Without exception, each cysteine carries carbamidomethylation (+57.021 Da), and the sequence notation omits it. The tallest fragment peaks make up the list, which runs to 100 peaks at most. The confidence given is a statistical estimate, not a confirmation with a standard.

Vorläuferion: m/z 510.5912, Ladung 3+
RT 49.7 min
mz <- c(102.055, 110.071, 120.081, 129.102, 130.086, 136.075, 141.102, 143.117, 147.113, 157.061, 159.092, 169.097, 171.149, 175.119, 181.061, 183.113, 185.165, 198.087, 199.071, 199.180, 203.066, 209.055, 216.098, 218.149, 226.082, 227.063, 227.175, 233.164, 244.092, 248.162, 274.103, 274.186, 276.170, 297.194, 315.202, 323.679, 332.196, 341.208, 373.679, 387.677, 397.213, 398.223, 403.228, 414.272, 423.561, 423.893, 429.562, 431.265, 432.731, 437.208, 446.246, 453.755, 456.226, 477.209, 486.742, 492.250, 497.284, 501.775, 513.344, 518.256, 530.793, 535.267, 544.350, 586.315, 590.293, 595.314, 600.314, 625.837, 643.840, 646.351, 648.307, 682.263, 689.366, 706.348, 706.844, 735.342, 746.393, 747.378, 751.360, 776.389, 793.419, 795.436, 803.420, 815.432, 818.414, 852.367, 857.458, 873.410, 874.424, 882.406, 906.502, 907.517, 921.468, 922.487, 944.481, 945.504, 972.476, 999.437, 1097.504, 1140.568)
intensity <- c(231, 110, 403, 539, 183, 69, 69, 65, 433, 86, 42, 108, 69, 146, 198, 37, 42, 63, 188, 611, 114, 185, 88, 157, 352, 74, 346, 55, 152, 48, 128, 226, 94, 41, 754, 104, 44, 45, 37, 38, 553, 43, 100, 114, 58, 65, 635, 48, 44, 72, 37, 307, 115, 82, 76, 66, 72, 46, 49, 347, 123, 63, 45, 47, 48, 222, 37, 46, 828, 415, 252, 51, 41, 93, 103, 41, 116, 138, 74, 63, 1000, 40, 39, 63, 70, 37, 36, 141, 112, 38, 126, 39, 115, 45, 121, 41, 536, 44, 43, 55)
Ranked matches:
#1 ENPEDREFVVPAK | confident, 99%
Monoisotopic mass: 1528.7522 Da; Error: -0.3 ppm
Peaks accounted for: 147.113 [y1]; 218.149 [y2]; 315.202 [y3]; 414.272 [y4]; 513.344 [y5]; 530.793 [y9^2]; 595.314 [y10^2]; 397.213 [y10^3]; 643.840 [y11^2]; 429.562 [y11^3]; 244.092 [b2]; 129.102 [y1-H2O]; 130.086 [y1-NH3]; 297.194 [y3-H2O]; 226.082 [b2-H2O]; 227.063 [b2-NH3]; 102.055 [a1]; 216.098 [a2]; 120.081 [imm. F]
Apparently also in the isolation window: LLFKDEVR [z=2] - 175.119 [y1]; 227.175 [b2]; 274.186 [y2]; 403.228 [y3]; 518.256 [y4]; 646.351 [y5]; 793.419 [y6]; 906.502 [y7]

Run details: The proteins were cleaved with trypsin. For these measurements the instrument was Orbitrap Exploris 480 and fragmentation was done by HCD.